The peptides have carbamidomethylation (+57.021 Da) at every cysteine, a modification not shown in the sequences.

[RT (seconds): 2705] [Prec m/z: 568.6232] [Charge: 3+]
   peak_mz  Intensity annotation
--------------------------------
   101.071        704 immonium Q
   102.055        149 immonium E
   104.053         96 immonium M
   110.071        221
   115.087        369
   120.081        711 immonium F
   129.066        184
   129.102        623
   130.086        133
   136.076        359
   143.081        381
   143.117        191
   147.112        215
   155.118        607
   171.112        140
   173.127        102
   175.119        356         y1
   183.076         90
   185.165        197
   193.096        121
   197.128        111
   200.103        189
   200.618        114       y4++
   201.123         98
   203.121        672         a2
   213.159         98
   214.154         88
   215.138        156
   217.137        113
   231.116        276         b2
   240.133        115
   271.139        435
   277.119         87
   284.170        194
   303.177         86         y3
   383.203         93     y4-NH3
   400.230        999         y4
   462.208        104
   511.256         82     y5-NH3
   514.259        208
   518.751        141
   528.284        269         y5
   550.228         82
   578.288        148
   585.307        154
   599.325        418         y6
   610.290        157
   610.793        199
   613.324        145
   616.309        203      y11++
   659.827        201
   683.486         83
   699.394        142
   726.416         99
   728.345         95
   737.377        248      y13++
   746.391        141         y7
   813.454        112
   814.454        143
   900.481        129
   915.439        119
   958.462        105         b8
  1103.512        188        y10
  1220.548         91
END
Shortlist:
- VMIEKENNFAQPGAR | 99%
Modified residues: none
Precursor error: +1.0 ppm
Intensity explained: 42%
Bond coverage: 9 of 14
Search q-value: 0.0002
Neutral mass: 1702.848 Da
Order not fixed by the main ion series: V1-M2, I3-E4, E6-N8, G13-A14
Looks chimeric with: AAQIVGNM[+15.9949]SSLVTEHK, 3+, precursor 567.63. Ions: b2 143.081, y1 147.112, b3 271.139, y2 284.170, y4 514.259, y5 613.324, y6 726.416, y8 900.481

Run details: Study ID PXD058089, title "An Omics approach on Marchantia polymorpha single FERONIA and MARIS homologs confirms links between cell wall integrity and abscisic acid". The sample under study is from Marchantia polymorpha. Experimental condition: run type: fraction series; material: thallus with rhizoids; pooled conditions: Tak-1, Tak-2, Mpfer-1, Mpmri-1; extract: strong cation exchange fractionation; fraction: SCX fraction 7. The peptides result from digestion with trypsin. Instrument: Q Exactive Plus; fragmentation: HCD.